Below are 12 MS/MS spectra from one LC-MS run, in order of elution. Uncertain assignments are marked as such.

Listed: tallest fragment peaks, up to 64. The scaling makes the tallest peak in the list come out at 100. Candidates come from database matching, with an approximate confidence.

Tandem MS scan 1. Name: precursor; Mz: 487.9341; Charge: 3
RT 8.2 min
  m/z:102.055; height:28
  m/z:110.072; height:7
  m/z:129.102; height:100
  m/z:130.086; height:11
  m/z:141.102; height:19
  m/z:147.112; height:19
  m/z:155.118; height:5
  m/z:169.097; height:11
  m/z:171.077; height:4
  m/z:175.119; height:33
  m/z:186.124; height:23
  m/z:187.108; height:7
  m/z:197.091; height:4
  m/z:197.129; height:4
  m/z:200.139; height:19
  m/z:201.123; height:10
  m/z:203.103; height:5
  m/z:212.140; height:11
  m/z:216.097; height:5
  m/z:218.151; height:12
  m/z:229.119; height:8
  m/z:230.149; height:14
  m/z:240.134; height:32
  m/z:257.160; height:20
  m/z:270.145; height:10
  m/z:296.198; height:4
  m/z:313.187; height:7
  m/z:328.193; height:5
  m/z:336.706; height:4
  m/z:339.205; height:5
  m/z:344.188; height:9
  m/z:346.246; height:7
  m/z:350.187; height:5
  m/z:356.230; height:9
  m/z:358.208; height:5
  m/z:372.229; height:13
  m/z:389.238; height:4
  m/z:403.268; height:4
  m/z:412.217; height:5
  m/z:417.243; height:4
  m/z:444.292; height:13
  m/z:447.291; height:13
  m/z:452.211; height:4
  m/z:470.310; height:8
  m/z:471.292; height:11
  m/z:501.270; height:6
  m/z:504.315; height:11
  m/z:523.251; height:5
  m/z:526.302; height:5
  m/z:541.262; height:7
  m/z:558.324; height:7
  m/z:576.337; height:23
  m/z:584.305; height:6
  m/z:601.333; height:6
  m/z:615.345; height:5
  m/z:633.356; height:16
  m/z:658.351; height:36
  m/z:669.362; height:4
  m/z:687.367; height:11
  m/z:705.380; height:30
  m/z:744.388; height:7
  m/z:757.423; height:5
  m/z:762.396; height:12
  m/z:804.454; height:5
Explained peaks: 147.112: y1 +K; 218.151: y2 +A; 346.246: y3 +K; 447.291: y4 +T; 576.337: y5 +E; 705.380: y6 +E; 804.454: y7 +V; 257.160: b2 +AK(+57.02); 356.230: b3 +V; 658.351: b6 +STN; 757.423: b7 +V; 129.102: y1-H2O; 130.086: y1-NH3; 200.139: y2-H2O; 201.123: y2-NH3; 558.324: y5-H2O; 687.367: y6-H2O; 344.188: y6-H2O 2+; 501.270: y9-H2O 2+; 240.134: b2-NH3; 339.205: b3-NH3; 526.302: b5-H2O; 102.055: immonium E
Peptide call: AK(+57.02)VSTNVEETKAK [tentative, 45%]; (+57.02)-AKVSTNVEETKAK [speculative, 30%]
Neutral mass: 1460.780 Da

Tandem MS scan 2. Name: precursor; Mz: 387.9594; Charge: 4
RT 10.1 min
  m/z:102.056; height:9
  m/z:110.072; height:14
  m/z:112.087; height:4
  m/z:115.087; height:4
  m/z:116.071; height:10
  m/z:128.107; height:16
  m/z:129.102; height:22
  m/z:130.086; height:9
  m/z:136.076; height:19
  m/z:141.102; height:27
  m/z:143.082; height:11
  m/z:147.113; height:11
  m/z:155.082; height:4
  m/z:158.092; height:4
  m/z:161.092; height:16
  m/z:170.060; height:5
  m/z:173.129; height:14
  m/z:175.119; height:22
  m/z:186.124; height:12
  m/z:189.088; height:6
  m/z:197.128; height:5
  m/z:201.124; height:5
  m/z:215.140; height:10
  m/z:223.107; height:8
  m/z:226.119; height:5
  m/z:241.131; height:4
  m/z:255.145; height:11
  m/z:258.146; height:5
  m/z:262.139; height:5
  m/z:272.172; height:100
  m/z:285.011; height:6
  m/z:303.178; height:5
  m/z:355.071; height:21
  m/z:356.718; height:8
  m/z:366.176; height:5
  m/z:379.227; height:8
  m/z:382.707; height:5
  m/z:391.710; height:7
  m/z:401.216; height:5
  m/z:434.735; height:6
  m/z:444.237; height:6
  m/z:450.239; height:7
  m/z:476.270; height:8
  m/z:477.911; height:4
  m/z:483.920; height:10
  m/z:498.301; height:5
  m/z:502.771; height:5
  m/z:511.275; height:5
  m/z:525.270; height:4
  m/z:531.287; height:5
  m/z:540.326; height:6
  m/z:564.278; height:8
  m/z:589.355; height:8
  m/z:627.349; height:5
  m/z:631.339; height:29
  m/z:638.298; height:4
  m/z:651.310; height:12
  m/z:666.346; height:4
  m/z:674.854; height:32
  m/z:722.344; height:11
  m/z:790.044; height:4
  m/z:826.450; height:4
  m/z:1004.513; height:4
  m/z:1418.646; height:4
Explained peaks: 175.119: y1 +R; 272.172: y2 +P; 401.216: y3 +E; 564.278: y4 +Y; 651.310: y5 +S; 722.344: y6 +A; 1004.513: y8 +PK(+57.02); 631.339: y10 2+ +TR; 674.854: y11 2+ +S; 450.239: y11 3+; 483.920: y12 3+ +T; 201.124: b2 +VT; 158.092: y1-NH3; 255.145: y2-NH3; 666.346: y11-NH3 2+; 173.129: a2; 161.092: int(TS-CO); 189.088: int(TS); 540.326: int(TRPK(+57.02)); 102.056: immonium E; 112.087: immonium R-NH3; 136.076: immonium Y
Peptide call: VTSTRPK(+57.02)ASYEPR [fair, 70%]
Neutral mass: 1547.808 Da

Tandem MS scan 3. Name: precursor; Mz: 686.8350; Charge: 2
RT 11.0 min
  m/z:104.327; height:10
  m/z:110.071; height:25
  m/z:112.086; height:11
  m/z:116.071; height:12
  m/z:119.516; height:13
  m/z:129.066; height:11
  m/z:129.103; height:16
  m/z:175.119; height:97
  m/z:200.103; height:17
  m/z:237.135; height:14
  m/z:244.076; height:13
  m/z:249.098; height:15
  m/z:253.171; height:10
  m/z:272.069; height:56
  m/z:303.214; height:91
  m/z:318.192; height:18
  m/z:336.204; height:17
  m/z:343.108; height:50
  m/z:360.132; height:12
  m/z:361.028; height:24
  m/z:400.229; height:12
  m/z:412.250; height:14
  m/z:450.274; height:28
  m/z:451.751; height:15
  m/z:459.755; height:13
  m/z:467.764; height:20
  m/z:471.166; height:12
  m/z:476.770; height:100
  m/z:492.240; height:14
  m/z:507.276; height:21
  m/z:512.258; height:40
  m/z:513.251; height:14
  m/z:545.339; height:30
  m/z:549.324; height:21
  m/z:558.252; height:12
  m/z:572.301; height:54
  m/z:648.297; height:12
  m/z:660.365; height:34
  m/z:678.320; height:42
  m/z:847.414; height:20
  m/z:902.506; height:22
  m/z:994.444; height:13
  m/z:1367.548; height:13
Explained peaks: 175.119: y1 +R; 303.214: y2 +K; 545.339: y4 +LE; 660.365: y5 +D; 902.506: y7 +NK; 451.751: y7 2+; 272.069: b2 +C(+57.02)Q(-17.03); 343.108: b3 +A; 471.166: b4 +Q; 507.276: y8-NH3 2+; 244.076: a2; 678.320: prec-NH3 2+; 200.103: int(AQ); 112.086: immonium R-NH3
Peptide call: C(+57.02)Q(-17.03)AQNKDLEKR [tentative, 40%]; C(+57.02)QAQ(-17.03)NKDLEKR [speculative, 35%]
Neutral mass: 1371.655 Da

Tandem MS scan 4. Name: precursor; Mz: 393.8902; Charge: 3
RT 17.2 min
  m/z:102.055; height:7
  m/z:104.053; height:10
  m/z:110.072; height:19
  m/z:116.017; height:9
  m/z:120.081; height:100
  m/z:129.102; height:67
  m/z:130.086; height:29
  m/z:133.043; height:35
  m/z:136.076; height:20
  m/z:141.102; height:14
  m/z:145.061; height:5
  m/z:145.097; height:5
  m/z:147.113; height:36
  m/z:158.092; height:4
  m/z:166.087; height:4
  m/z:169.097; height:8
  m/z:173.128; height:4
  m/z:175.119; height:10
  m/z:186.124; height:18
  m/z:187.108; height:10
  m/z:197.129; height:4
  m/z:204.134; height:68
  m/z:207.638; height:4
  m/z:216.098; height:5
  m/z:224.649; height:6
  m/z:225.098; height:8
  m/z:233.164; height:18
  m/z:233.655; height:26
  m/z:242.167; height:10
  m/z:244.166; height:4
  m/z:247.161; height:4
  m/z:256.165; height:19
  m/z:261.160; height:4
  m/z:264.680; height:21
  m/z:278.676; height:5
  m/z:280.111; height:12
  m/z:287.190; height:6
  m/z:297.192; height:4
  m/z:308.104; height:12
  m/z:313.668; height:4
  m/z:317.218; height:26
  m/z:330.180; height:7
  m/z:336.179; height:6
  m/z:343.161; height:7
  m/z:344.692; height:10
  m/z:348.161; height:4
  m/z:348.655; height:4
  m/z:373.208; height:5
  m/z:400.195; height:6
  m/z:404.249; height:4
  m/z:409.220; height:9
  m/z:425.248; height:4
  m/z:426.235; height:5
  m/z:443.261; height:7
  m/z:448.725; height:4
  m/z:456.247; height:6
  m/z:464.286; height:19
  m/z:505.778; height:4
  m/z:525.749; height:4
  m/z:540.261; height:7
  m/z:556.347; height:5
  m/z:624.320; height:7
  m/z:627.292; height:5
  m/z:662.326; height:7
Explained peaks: 147.113: y1 +K; 204.134: y2 +G; 317.218: y3 +L; 464.286: y4 +F; 624.320: y5 +C(+57.02); 186.124: b1 +(+57.02)-K; 443.261: b3 +KE; 556.347: b4 +I; 278.676: b4 2+; 129.102: y1-H2O; 130.086: y1-NH3; 187.108: y2-NH3; 297.192: b2-NH3; 425.248: b3-H2O; 426.235: b3-NH3; 233.164: int(FL-CO); 261.160: int(FL); 280.111: int(C(+57.02)F-CO); 308.104: int(C(+57.02)F); 102.055: immonium E; 120.081: immonium F; 133.043: immonium C(cam)
Peptide call: (+57.02)-KKEIC(+57.02)FLGK [speculative, 35%]; K(+57.02)KEIC(+57.02)FLGK [speculative, 30%]; KK(+57.02)EIC(+57.02)FLGK [speculative, 5%]
Neutral mass: 1178.649 Da

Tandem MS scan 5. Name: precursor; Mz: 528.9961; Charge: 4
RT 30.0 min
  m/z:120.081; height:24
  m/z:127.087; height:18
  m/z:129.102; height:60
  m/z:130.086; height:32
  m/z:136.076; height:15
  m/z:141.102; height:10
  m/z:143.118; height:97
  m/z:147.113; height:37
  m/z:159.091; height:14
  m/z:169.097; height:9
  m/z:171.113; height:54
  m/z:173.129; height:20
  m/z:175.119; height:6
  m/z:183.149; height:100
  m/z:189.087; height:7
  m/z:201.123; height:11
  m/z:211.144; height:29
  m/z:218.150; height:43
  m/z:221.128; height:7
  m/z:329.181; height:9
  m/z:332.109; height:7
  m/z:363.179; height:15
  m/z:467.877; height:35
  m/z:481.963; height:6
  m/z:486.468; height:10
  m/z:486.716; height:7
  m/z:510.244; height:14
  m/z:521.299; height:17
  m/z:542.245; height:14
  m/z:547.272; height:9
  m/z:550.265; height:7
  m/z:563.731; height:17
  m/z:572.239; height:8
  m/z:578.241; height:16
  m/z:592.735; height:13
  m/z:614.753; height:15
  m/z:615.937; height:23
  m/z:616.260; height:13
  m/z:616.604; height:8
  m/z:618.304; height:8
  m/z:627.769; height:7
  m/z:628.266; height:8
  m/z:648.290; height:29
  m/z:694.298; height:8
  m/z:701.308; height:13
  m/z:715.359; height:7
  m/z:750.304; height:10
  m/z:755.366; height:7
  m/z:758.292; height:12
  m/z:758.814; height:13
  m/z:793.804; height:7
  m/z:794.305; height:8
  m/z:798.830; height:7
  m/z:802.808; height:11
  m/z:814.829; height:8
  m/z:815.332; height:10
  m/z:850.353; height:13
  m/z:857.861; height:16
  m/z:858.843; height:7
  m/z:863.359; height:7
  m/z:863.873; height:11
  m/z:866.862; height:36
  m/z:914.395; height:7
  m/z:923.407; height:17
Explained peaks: nothing assigned
Peptide call: unidentified
Neutral mass: 2111.955 Da

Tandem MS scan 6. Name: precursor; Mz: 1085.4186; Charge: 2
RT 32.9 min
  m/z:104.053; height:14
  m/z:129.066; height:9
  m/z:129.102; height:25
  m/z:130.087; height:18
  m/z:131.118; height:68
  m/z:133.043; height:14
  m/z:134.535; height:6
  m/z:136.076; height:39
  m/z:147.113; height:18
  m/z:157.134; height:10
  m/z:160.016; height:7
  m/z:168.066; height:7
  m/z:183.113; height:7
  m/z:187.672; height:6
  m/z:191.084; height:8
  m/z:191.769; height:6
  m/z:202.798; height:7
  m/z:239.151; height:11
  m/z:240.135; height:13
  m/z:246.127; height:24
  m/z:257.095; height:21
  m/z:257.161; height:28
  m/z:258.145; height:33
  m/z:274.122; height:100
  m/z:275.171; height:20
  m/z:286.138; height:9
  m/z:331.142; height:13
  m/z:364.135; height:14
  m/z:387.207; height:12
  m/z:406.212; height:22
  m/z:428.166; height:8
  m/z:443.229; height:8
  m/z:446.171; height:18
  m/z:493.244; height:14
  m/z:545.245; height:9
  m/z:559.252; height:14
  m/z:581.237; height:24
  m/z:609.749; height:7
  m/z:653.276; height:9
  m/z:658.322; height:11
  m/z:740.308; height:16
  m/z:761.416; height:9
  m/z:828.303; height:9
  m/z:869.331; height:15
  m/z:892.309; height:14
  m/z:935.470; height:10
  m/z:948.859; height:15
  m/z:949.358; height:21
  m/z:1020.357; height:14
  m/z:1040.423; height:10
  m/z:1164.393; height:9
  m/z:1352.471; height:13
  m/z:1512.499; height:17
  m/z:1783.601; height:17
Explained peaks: 147.113: y1 +K; 275.171: y2 +Q; 406.212: y3 +M; 493.244: y4 +S; 653.276: y5 +C(+57.02); 740.308: y6 +S; 1020.357: y8 +E(+21.98)E; 1352.471: y11 +TC(+57.02)A; 1512.499: y12 +C(+57.02); 892.309: y15 2+ +GDV; 948.859: y16 2+ +L; 274.122: b2 +LC(+57.02); 387.207: b3 +L; 559.252: b5 +GD; 658.322: b6 +V; 129.102: y1-H2O; 130.087: y1-NH3; 257.161: y2-H2O; 258.145: y2-NH3; 246.127: a2; 286.138: int(LGD); 331.142: int(C(+57.02)LG); 446.171: int(C(+57.02)LGD); 104.053: immonium M; 133.043: immonium C(cam); 949.358: y16 2+ 13C
Peptide call: LC(+57.02)LGDVC(+57.02)TC(+57.02)AEESC(+57.02)SMQK with a sodium ion in place of a proton (+21.982 Da) (unlocalised) [good, 90%]
Neutral mass: 2168.823 Da

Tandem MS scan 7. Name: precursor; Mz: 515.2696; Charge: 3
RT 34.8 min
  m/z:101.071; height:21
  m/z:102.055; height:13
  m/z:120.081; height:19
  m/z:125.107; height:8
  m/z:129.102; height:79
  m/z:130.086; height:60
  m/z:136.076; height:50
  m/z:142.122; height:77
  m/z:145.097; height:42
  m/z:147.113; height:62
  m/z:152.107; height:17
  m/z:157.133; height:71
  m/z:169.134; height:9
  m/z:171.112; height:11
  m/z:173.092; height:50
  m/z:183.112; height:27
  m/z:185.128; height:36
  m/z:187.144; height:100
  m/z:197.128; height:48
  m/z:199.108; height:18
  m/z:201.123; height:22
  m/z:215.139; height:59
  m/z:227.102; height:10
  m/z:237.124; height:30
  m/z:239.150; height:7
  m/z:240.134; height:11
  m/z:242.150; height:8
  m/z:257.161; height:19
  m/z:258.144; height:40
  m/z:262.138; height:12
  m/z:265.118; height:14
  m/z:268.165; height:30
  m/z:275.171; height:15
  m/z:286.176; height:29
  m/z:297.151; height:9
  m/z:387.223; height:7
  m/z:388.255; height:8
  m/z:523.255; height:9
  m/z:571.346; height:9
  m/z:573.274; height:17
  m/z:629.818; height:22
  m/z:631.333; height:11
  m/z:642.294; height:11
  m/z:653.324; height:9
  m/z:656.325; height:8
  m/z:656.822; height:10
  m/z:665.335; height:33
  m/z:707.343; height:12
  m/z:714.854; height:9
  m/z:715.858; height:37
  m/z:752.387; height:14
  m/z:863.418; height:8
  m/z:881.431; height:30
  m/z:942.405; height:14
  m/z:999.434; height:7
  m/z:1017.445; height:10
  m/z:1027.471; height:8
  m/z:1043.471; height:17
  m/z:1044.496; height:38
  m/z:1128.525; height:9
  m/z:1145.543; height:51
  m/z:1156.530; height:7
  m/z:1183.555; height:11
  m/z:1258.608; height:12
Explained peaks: 147.113: y1 +K; 275.171: y2 +Q; 388.255: y3 +L; 631.333: y5 +NE; 881.431: y7 +E(+21.98)V; 1044.496: y8 +Y; 1145.543: y9 +T; 573.274: y9 2+; 629.818: y10 2+ +L; 665.335: y11 2+ +A; 715.858: y12 2+ +T; 215.139: b2 +IT; 286.176: b3 +A; 129.102: y1-H2O; 130.086: y1-NH3; 257.161: y2-H2O; 258.144: y2-NH3; 863.418: y7-H2O; 1027.471: y8-NH3; 1128.525: y9-NH3; 656.325: y11-H2O 2+; 656.822: y11-NH3 2+; 707.343: y12-NH3 2+; 197.128: b2-H2O; 268.165: b3-H2O; 187.144: a2; 145.097: int(TA-CO); 157.133: int(AL-CO); 173.092: int(TA); 185.128: int(AL); 237.124: int(TY-CO); 242.150: int(LQ); 265.118: int(TY); 387.223: int(TALT); 101.071: immonium Q; 102.055: immonium E; 136.076: immonium Y
Peptide call: ITALTYEVNELQK + a sodium ion in place of a proton (+21.982 Da) (site open) [good, 90%]
Neutral mass: 1542.787 Da

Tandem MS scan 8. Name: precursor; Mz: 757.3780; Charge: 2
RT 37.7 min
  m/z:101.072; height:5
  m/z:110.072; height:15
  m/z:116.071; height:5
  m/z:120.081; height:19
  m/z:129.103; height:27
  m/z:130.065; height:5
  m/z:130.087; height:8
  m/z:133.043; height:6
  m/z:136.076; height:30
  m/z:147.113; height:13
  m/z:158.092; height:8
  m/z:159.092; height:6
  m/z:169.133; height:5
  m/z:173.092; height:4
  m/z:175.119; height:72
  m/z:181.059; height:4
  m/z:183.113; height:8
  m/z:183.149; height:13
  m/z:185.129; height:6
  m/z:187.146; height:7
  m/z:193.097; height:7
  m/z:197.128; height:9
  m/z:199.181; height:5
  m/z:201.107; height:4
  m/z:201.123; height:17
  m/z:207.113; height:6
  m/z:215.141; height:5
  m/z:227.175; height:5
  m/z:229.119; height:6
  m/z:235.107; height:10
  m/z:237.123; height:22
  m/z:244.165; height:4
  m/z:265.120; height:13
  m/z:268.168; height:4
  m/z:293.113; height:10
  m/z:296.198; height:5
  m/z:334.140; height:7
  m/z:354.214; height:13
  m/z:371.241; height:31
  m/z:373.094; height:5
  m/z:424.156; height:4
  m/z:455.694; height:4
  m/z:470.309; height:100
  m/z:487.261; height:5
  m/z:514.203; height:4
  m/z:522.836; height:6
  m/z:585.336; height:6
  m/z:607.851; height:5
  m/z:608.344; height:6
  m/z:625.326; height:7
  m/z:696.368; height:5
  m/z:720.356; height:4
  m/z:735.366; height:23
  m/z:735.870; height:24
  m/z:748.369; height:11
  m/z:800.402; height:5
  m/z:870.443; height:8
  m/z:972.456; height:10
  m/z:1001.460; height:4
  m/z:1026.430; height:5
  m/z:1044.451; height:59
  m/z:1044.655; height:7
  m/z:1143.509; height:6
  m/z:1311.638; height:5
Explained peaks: 175.119: y1 +R; 371.241: y3 +PV; 470.309: y4 +V; 585.336: y5 +D; 625.326: y11 2+; 265.120: b2 +TY; 1044.451: b9; 1143.509: b10 +V; 158.092: y1-NH3; 354.214: y3-NH3; 696.368: y6-H2O; 334.140: b3-H2O; 237.123: a2; 748.369: prec-H2O 2+; 169.133: int(VP-CO); 183.113: int(SL-H2O); 185.129: int(LA); 197.128: int(VP); 201.123: int(SL); 296.198: int(VPV); 136.076: immonium Y
Peptide call: TYSLAIEEDVPVR and a sodium ion in place of a proton (+21.982 Da), position not fixed by the fragments [tentative, 40%]
Neutral mass: 1512.741 Da

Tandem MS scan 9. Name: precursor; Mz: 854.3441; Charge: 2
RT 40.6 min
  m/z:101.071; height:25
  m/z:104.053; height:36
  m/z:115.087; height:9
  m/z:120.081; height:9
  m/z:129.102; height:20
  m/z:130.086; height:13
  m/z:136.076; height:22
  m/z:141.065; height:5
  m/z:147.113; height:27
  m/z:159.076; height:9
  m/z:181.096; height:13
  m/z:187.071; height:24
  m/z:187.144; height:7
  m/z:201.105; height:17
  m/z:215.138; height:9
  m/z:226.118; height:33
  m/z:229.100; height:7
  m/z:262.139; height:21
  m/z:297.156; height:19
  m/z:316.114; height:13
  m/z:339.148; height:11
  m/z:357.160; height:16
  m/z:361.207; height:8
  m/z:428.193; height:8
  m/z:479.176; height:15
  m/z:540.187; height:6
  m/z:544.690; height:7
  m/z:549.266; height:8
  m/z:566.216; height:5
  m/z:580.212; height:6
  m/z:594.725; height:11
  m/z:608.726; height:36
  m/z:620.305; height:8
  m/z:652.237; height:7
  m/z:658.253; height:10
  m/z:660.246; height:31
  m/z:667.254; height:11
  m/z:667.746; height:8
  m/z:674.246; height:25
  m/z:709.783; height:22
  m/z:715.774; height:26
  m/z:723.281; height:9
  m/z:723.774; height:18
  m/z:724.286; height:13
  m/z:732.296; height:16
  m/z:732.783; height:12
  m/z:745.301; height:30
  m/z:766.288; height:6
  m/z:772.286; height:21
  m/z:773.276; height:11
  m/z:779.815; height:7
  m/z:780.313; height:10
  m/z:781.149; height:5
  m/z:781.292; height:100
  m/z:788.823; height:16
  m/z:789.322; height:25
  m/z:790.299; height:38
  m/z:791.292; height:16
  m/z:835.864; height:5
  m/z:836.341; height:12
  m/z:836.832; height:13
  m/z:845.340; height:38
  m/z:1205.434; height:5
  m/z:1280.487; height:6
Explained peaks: 147.113: y1 +K; 262.139: y2 +D; 361.207: y3 +V; 549.266: y5 +GM; 620.305: y6 +A; 1280.487: y11; 788.823: y14 2+ +PQA; 229.100: b2 +MP; 357.160: b3 +Q; 428.193: b4 +A; 129.102: y1-H2O; 130.086: y1-NH3; 667.254: y12-H2O 2+; 667.746: y12-NH3 2+; 779.815: y14-H2O 2+; 780.313: y14-NH3 2+; 339.148: b3-H2O; 201.105: a2; 845.340: prec-H2O 2+; 297.156: int(PQA); 101.071: immonium Q; 104.053: immonium M; 120.081: immonium F; 789.322: y14 2+ 13C
Peptide call: MPQASFQEMAGMVDK and a calcium ion in place of two protons (+37.947 Da), position not fixed by the fragments [good, 90%]
Neutral mass: 1706.674 Da

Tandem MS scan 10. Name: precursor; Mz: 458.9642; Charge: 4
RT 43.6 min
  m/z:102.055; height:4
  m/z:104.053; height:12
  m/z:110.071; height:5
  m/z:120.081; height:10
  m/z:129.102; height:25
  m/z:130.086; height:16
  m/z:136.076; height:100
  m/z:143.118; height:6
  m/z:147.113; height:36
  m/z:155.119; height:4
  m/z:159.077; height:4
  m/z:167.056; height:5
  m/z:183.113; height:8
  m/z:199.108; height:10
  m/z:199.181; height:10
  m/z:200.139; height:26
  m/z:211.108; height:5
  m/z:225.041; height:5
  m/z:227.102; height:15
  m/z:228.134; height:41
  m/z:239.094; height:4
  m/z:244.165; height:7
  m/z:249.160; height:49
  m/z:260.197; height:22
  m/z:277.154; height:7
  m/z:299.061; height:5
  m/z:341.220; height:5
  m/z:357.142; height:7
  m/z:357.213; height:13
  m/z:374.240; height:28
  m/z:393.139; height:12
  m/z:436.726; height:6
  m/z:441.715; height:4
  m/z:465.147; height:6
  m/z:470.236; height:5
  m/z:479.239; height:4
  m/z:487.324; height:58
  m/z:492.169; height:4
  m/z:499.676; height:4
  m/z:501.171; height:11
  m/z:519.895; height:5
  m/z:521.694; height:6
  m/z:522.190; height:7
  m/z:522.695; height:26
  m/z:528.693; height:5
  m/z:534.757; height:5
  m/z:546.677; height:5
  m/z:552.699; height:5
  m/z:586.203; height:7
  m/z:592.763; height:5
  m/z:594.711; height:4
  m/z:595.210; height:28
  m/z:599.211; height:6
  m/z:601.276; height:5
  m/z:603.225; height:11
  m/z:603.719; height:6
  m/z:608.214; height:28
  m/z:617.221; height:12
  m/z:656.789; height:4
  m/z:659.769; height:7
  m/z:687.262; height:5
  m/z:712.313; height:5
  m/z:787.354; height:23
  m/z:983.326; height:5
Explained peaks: 147.113: y1 +K; 260.197: y2 +I; 374.240: y3 +N; 487.324: y4 +L; 244.165: y4 2+; 601.276: y10 2+; 277.154: b2 +LY; 129.102: y1-H2O; 130.086: y1-NH3; 357.213: y3-NH3; 592.763: y10-NH3 2+; 656.789: y11-H2O 2+; 983.326: b8-H2O; 249.160: a2; 199.108: int(PE-CO); 200.139: int(LN-CO); 227.102: int(PE); 228.134: int(LN); 341.220: int(ILN); 102.055: immonium E; 104.053: immonium M; 136.076: immonium Y
Peptide call: LYPEEDESMTILNIK and a calcium ion in place of two protons (+37.947 Da), position not fixed by the fragments [tentative, 40%]
Neutral mass: 1831.828 Da

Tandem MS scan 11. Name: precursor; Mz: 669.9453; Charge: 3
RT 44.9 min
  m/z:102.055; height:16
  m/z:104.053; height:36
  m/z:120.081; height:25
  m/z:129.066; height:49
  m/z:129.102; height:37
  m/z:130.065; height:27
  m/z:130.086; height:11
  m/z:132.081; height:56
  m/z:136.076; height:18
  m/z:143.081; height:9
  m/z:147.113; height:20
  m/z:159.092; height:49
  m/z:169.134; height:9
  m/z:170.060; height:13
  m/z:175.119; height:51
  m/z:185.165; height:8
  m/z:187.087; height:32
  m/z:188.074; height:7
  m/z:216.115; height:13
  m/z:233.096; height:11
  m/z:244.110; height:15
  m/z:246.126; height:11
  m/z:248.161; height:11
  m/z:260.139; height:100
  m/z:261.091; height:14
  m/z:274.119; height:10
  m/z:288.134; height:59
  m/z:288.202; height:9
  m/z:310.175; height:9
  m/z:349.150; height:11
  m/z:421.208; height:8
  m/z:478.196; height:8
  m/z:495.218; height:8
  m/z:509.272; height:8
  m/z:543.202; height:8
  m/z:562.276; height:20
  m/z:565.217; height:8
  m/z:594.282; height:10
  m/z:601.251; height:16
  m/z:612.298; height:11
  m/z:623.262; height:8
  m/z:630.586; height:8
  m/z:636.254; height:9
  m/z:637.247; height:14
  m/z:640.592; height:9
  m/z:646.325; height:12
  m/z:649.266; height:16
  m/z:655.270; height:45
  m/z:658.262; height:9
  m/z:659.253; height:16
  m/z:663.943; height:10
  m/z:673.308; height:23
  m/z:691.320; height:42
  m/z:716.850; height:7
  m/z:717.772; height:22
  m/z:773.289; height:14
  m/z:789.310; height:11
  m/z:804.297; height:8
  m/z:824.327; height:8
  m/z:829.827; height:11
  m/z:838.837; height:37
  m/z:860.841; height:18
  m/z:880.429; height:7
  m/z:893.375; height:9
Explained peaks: 175.119: y1 +R; 288.202: y2 +I; 562.276: y4 +C(+57.02)N; 691.320: y5 +E; 565.217: y9 2+; 658.262: y10 2+ +W; 804.297: y12 2+ +EY; 860.841: y13 2+ +I; 288.134: b2 +TW; 673.308: y5-H2O; 260.139: a2; 663.943: prec-H2O 3+; 102.055: immonium E; 136.076: immonium Y; 159.092: immonium W
Peptide call: TWIEYWPTSDEC(+57.02)NIR plus a calcium ion in place of two protons (+37.947 Da), site not determined [good, 90%]
Neutral mass: 2006.814 Da

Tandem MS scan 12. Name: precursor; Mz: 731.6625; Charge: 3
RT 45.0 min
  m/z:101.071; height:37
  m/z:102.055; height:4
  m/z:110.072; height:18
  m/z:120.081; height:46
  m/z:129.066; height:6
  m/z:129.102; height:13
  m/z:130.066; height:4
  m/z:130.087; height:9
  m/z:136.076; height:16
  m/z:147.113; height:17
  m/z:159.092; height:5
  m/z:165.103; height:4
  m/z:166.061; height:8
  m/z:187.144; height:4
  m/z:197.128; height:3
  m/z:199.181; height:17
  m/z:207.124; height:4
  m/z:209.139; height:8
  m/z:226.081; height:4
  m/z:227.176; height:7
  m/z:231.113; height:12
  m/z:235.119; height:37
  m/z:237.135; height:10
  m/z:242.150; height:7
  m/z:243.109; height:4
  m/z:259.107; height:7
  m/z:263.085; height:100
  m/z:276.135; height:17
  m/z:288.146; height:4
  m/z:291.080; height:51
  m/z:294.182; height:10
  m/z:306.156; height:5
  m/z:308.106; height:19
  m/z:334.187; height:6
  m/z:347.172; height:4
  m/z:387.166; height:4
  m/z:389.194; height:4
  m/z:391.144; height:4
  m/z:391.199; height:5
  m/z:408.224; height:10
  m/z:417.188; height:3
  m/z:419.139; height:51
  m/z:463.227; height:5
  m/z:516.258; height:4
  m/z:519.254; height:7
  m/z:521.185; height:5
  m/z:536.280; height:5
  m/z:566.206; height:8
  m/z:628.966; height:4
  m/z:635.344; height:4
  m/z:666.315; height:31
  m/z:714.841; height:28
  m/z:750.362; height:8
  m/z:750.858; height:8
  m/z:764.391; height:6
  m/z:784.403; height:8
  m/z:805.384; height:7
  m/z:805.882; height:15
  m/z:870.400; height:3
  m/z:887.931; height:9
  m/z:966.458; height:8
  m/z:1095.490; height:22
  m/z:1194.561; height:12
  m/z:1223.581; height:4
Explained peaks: 147.113: y1 +K; 294.182: y2 +F; 408.224: y3 +N; 536.280: y4 +Q; 635.344: y5 +V; 764.391: y6 +E; 966.458: y8 +SD; 1095.490: y9 +E; 1194.561: y10 +V; 666.315: y11 2+ +H; 714.841: y12 2+ +P; 750.362: y13 2+ +A; 887.931: y15 2+ +FQ; 308.106: b2 +C(+57.02)F; 419.139: b3 +Q(-17.03); 566.206: b4 +F; 129.102: y1-H2O; 130.087: y1-NH3; 391.199: y3-NH3; 519.254: y4-NH3; 805.384: y14-H2O 2+; 805.882: y14-NH3 2+; 391.144: a3; 207.124: int(PH-CO); 209.139: int(HV-CO); 231.113: int(FQ(-17.03)-CO); 235.119: int(PH); 237.135: int(HV); 243.109: int(QN); 259.107: int(FQ(-17.03)); 276.135: int(FQ); 306.156: int(APH); 334.187: int(PHV); 347.172: int(FQA); 387.166: int(Q(-17.03)FQ); 463.227: int(PHVE); 101.071: immonium Q; 102.055: immonium E; 110.072: immonium H; 120.081: immonium F; 750.858: y13 2+ 13C
Peptide call: C(+57.02)FQ(-17.03)FQAPHVESDEVQNFK [fair, 75%]
Neutral mass: 2191.966 Da

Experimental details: In terms of species, the sample is from Salmo salar. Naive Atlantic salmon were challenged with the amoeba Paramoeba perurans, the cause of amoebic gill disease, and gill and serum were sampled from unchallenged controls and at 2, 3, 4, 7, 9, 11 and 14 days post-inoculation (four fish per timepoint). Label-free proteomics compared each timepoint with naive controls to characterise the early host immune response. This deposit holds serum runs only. Sample conditions: material: blood serum. The digestion used trypsin. MS2 spectra: HCD, acquired on Q Exactive.